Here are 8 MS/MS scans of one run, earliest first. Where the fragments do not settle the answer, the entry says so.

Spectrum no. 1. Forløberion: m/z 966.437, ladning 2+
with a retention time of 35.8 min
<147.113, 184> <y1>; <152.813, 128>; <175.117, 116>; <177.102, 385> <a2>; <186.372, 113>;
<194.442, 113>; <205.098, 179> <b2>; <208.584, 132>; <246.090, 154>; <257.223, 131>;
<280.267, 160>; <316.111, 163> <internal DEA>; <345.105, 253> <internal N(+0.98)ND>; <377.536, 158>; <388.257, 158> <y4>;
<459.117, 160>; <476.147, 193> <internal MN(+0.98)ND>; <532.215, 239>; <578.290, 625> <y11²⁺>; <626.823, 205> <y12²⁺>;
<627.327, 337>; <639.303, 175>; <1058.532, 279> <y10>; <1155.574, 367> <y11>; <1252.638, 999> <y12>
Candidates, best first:
#1 GFMN(+0.98)NDPPPELSDEAGLK (0.40)
#2 GFMNN(+0.98)DPPPELSDEAGLK (0.40)

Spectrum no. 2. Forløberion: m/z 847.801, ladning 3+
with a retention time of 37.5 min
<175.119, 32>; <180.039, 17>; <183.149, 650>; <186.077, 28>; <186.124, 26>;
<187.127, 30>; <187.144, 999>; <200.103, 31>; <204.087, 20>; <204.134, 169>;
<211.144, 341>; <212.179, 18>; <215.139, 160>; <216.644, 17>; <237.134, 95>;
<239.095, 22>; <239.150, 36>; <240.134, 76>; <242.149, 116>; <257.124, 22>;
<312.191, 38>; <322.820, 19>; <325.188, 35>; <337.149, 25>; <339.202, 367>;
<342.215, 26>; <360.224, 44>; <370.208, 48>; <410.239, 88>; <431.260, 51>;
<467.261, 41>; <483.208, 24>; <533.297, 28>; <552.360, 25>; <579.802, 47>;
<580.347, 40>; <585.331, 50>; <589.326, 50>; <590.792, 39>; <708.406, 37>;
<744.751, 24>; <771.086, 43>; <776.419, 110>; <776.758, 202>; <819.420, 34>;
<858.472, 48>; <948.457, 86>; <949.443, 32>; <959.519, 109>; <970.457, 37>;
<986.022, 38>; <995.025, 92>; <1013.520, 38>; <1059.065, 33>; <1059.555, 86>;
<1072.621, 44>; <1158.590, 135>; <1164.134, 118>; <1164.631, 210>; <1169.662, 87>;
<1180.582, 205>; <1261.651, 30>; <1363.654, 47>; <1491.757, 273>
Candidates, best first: no peptide assigned

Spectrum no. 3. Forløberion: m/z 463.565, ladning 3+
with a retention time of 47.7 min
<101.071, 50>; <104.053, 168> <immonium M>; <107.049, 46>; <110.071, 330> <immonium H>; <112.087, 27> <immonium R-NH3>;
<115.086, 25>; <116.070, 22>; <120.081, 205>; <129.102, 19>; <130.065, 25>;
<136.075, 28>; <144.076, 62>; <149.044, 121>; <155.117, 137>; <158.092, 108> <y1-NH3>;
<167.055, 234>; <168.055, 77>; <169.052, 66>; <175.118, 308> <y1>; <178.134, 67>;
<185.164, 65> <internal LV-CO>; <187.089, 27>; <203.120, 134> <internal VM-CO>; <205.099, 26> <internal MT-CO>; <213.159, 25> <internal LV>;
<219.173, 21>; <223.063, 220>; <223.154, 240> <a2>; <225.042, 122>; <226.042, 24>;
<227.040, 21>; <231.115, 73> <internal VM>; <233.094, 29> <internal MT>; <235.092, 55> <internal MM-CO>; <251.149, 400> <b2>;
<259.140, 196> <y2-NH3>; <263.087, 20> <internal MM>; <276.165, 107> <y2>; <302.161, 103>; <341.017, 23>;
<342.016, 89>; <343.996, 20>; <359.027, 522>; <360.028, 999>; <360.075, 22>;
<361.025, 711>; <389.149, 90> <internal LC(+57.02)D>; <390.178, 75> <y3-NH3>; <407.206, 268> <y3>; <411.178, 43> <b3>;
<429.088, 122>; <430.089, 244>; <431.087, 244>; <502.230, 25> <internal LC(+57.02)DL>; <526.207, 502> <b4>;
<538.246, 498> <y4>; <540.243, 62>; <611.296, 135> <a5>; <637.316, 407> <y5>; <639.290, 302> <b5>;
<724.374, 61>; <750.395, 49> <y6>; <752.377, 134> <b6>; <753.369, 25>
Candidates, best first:
#1 HLC(+57.02)DLLVMMTR (0.99)
Calculated monoisotopic mass: 1387.6774 Da

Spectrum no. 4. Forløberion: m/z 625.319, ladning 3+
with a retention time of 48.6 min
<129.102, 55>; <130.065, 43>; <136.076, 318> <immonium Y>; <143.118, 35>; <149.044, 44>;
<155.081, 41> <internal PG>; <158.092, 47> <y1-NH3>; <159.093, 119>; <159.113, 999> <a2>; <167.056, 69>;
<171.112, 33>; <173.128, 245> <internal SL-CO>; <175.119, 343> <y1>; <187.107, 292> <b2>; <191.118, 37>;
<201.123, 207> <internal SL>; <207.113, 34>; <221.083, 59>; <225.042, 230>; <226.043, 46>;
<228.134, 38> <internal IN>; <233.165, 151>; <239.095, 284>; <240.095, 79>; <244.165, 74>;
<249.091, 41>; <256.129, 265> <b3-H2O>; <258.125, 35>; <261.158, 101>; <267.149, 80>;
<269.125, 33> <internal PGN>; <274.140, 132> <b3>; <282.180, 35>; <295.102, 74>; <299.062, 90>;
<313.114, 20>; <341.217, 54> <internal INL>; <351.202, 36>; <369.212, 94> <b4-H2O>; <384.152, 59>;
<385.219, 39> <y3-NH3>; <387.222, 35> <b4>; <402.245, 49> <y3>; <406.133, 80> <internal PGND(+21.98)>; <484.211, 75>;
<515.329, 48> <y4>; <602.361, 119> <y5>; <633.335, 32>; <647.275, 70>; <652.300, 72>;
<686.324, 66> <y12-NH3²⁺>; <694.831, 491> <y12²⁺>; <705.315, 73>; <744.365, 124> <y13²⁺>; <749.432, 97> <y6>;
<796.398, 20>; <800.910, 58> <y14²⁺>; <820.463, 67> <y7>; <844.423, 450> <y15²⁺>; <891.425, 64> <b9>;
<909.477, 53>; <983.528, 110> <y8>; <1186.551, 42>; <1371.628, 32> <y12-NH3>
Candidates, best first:
#1 SVSLVPGNDYAFSINLR, carrying a sodium ion in place of a proton (+21.982 Da) at an undetermined site (0.90)

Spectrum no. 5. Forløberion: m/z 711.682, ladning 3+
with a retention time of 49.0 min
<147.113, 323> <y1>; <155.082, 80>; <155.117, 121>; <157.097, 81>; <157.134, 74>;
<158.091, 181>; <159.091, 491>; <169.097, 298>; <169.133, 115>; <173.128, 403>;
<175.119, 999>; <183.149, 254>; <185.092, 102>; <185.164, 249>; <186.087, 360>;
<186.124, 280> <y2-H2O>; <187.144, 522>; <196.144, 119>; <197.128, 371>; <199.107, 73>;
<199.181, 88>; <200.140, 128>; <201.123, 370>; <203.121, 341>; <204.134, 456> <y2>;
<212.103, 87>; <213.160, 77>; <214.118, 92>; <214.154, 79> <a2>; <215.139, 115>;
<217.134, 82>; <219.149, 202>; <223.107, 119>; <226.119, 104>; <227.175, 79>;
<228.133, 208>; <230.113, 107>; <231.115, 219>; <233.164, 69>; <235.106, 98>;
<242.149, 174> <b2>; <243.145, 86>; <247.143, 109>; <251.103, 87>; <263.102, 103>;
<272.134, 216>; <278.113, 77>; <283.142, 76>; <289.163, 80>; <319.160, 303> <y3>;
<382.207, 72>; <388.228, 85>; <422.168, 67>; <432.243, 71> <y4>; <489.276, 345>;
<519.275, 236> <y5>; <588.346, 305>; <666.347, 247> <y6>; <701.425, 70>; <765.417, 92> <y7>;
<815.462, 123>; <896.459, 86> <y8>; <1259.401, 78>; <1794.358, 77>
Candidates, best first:
#1 QLANYTQM(+15.99)GGGVMVFSLDGK as its M+1 isotope (0.80)
#2 QLANYTQMGGGVM(+15.99)VFSLDGK as its M+1 isotope (0.05)

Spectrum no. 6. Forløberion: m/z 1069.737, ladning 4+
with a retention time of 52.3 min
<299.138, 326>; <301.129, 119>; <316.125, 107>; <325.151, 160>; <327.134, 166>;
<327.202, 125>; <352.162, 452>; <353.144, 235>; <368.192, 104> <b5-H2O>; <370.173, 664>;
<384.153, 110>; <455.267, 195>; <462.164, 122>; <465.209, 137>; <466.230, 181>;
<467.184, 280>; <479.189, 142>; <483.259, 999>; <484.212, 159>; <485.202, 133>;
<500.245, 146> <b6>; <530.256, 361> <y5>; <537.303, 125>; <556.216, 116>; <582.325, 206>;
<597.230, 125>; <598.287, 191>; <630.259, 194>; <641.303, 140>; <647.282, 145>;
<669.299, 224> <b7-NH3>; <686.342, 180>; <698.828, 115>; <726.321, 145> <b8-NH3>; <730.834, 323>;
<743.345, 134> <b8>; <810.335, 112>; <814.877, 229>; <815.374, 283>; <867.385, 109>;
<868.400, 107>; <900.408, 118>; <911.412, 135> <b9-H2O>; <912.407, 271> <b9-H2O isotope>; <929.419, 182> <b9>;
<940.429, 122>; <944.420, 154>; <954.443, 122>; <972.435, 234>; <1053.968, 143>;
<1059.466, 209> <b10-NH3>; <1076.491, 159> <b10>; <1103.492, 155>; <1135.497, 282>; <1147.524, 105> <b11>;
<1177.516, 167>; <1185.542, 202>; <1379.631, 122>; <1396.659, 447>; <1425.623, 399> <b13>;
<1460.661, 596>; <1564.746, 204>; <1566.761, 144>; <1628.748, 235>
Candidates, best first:
#1 IGGGTNWGWFAYDPGTNLIYYGSGNPAPWN(+0.98)ETMRPGDNK as its M+1 isotope (0.25)
#2 IGGGTNWGWFAYDPGTNLIYYGSGN(+0.98)PAPWNETMRPGDNK as its M+1 isotope (0.20)
#3 IGGGTNWGWFAYDPGTN(+0.98)LIYYGSGNPAPWNETMRPGDNK as its M+1 isotope (0.10)

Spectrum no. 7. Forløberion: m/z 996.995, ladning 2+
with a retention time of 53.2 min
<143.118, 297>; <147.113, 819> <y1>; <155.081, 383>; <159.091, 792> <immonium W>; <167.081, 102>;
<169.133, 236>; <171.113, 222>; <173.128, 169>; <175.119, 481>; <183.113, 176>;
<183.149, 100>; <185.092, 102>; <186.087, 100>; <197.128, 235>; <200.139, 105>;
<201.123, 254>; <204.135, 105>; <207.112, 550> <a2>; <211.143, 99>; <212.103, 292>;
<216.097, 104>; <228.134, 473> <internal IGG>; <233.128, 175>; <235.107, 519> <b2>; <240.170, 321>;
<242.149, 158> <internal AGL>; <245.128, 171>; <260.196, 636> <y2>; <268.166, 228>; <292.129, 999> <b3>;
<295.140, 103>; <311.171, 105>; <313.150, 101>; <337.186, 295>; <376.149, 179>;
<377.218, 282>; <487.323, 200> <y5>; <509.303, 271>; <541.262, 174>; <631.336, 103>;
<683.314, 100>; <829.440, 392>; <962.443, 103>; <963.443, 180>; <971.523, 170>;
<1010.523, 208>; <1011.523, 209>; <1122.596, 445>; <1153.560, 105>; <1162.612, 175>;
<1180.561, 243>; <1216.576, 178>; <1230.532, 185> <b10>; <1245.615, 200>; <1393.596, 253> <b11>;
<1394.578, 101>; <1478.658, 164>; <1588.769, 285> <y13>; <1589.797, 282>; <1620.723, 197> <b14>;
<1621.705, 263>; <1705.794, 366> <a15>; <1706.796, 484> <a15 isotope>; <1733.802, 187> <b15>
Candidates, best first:
#1 YAGLSQEC(+57.02)LWYIGGIIK + a sodium ion in place of a proton (+21.982 Da) (site open) (0.90)

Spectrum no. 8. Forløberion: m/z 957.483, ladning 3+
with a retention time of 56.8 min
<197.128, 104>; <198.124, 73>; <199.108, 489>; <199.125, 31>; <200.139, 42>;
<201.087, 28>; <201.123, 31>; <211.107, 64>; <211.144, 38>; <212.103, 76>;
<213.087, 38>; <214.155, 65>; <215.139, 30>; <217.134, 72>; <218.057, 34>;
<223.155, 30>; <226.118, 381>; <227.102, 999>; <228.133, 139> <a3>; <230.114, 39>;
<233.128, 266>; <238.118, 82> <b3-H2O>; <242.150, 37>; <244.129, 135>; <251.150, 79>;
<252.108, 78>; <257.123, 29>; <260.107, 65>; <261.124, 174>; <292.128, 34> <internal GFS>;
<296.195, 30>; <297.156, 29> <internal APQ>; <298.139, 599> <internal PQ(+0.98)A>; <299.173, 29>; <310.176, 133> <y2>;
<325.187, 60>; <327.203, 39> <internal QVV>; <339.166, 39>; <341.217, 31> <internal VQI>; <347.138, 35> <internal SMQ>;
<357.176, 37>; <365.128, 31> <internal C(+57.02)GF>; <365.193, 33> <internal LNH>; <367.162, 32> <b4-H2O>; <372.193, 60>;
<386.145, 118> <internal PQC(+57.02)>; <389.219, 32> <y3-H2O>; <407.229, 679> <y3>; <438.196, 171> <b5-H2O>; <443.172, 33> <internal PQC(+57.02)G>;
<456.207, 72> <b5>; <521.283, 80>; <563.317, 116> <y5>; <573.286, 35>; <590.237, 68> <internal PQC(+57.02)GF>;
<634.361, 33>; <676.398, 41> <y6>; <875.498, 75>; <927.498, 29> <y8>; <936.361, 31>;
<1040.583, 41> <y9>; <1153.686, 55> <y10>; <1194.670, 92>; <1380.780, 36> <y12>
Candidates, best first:
#1 GTPQ(+0.98)APQC(+57.02)GFSMQVVQILNHLGVPYK (0.90)
Calculated monoisotopic mass: 2869.4255 Da

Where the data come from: The sample: organism: bioreactor microbial community (Methylocystis, Pseudoxanthomonas, Meiothermus); treatment: methane with selenate as electron acceptor. The digest was prepared with trypsin. The mass spectrometer used was Q Exactive Plus, with HCD as the fragmentation method.